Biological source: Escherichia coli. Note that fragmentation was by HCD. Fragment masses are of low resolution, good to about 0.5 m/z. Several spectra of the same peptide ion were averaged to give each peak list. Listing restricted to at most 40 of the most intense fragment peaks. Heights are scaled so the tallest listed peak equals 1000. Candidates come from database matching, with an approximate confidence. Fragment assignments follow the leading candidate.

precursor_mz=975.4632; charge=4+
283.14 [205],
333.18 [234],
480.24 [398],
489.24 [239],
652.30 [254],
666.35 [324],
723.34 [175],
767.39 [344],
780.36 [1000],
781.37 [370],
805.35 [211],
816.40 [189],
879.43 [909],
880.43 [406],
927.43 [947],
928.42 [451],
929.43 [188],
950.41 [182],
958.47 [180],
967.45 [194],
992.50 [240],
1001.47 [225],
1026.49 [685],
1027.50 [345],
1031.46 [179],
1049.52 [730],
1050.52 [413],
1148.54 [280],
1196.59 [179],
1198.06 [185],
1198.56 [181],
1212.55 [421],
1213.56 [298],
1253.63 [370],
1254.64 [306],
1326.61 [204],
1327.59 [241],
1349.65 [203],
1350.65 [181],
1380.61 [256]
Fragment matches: y(6) 805.35 | b(34)(3+) 1196.59 | y(23)-H2O(2+) 1326.61 | b(13)-NH3 1212.55 | b(11)-NH3 or b(30)-H2O(3+) 1026.49 | b(13)-NH3 isotope 1213.56
Top hit: ASLDGGTLLTNDAGEMLFAEHHFSAGPLQITTC[Carbamidomethyl]MHR (confidence 60%)